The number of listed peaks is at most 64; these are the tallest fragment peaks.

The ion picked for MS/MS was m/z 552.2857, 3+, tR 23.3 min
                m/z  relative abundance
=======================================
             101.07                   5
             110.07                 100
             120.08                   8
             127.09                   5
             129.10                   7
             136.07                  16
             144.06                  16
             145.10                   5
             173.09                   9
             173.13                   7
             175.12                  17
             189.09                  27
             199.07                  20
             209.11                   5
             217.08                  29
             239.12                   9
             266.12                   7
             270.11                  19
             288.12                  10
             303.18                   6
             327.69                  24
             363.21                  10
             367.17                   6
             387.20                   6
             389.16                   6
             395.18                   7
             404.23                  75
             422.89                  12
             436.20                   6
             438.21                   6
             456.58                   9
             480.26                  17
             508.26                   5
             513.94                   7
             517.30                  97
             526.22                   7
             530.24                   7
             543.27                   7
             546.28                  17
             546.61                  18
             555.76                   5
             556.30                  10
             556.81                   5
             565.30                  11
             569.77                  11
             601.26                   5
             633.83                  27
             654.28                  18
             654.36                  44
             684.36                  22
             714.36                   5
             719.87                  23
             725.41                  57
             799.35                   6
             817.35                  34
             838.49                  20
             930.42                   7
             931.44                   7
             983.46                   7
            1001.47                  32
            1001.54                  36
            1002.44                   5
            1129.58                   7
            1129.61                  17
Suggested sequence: DTATHQYIAHITQR, probability 0.99
Formula: C71H111N23O23 | Monoisotopic mass: 1653.8223 Da | Precursor error: +7.8 ppm | Share of listed intensity explained: 85% | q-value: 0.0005 | From protein: Peptidase A1 domain-containing protein (G4B88_008341, A0A7J6G7A7) | Protein positions: 41-54 | Order not shown by the fragments: D1-T2
Ion assignments: 101.07: imm. Q, 110.07: imm. H, 136.07: imm. Y, 145.10: int TA-CO, 173.09: int TA, 175.12: y1, 189.09: a2, 199.07: b2-H2O, 217.08: b2, 266.12: int HQ, 270.11: b3-H2O, 288.12: b3, 303.18: y2, 327.69: y5++, 363.21: y6++, 367.17: int THQ, 387.20: y3-NH3, 389.16: b4, 404.23: y3, 438.21: int ATHQ, 456.58: y11+++, 517.30: y4, 526.22: b5, 546.28: parent-H2O+++, 546.61: parent-NH3+++, 556.30: y9-H2O++, 565.30: y9++, 569.77: b10++, 633.83: y10++, 654.28: b6, 654.36: y5, 684.36: y11++, 719.87: y12++, 725.41: y6, 799.35: b7-H2O, 817.35: b7, 838.49: y7, 930.42: b8, 983.46: b9-H2O, 1001.47: b9, 1001.54: y8, 1129.61: y9

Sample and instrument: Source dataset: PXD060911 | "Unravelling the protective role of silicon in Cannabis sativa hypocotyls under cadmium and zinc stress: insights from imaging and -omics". The sample comes from Cannabis sativa. Sample details: material: hypocotyl; treatment: cadmium + silicon. The digesting enzyme was trypsin. Spectra were recorded on TripleTOF 6600 using CID fragmentation.